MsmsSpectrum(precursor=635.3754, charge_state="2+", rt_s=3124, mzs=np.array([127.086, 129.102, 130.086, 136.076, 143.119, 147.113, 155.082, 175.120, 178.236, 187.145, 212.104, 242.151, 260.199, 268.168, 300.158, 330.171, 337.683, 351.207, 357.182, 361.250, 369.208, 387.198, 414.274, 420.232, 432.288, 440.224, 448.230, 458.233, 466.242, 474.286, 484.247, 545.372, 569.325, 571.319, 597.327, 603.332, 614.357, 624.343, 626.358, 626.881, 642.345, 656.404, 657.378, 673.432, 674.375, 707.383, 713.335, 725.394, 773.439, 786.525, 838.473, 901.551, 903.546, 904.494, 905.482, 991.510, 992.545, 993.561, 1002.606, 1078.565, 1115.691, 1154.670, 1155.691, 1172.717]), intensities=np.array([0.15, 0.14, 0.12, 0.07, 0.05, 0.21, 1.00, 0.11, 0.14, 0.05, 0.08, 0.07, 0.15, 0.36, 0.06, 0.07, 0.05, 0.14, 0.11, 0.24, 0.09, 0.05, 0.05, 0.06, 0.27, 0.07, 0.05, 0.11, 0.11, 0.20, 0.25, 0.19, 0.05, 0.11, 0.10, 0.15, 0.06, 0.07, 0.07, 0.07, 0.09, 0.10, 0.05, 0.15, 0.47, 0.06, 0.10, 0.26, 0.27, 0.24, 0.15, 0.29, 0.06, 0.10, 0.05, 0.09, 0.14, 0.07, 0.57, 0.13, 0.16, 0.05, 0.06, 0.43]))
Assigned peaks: y1 +K 147.113; y2 +L 260.199; y3 +T 361.250; y4 +A 432.288; y5 +I 545.372; y6 +Q 673.432; y7 +L 786.525; y8 +D 901.551; y9 +T 1002.606; y10 +L 1115.691; y11 +G 1172.717; b2 +PG 155.082; b3 +L 268.168; b4 +T 369.208; b5 +D 484.247; b6 +L 597.327; b7 +Q 725.394; b8 +I 838.473; y1-H2O 129.102; y1-NH3 130.086; y4-H2O 414.274; y6-NH3 656.404; y11-H2O 1154.670; y11-NH3 1155.691; b4-H2O 351.207; b5-H2O 466.242; b7-H2O 707.383; b10-H2O 992.545; a2 127.086; int. LQ 242.151; int. LTD 330.171; int. DLQ 357.182
Best candidate: PGLTDLQIATLK
Reliability: 0.99
Modified residues: none | Molecular formula: C57H100N14O18 | Precursor mass error: +1.8 ppm | Explained intensity: 67% | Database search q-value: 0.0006 | Measured neutral mass: 1268.736 Da | Termini: one end was not made by the enzyme | Residues whose order the peaks leave open: none

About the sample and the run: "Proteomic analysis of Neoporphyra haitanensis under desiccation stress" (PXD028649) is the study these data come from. The material is from Pyropia haitanensis. Conditions of this sample: material: thalli; treatment: desiccation to 5% relative water content. Proteins were subjected to digestion with trypsin. Data were collected with HCD fragmentation on Orbitrap Fusion Lumos.